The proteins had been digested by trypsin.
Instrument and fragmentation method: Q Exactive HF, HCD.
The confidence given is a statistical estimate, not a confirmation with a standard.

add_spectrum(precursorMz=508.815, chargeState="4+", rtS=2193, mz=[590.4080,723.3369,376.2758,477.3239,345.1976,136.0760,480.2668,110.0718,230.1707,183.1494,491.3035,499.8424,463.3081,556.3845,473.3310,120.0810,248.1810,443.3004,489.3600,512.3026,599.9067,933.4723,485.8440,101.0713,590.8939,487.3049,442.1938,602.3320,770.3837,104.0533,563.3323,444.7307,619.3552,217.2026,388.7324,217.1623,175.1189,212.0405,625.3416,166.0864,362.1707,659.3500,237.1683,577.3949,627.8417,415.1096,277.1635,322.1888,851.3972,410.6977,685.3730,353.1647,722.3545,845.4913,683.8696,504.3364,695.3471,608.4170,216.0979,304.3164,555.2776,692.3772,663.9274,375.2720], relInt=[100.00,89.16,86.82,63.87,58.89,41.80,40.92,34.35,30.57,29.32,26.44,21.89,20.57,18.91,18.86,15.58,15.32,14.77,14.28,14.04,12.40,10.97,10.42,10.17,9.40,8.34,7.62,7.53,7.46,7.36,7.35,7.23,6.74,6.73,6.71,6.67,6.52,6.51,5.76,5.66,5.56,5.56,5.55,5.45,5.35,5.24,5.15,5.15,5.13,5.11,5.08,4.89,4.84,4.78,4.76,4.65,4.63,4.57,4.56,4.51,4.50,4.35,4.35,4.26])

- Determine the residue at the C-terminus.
  Lysine, symbol K.

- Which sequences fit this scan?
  {"(tmt)-K(tmt)LQGILSQSQDK(tmt)": "99%"}

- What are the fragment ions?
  {"y1": 376.28, "tag ion": 230.17, "y2": 491.30, "b5^2": 499.84, "b6^2": 556.38, "b4^2": 443.30, "b7^2": 599.91, "immonium Q": 101.07, "b7-H2O^2": 590.89, "y3-NH3": 602.33, "b8^2": 663.93}

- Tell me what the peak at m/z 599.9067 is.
  m/z 599.9067 represents b7^2, namely the first 7 residues (KLQGILS), charge 2+.

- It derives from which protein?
  Golgin subfamily A member 4 (Golga4, Q5U4E6), residues 205 to 216.

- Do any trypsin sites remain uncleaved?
  1 found, after K1.

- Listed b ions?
  b4, b5, b6, b7 and b8.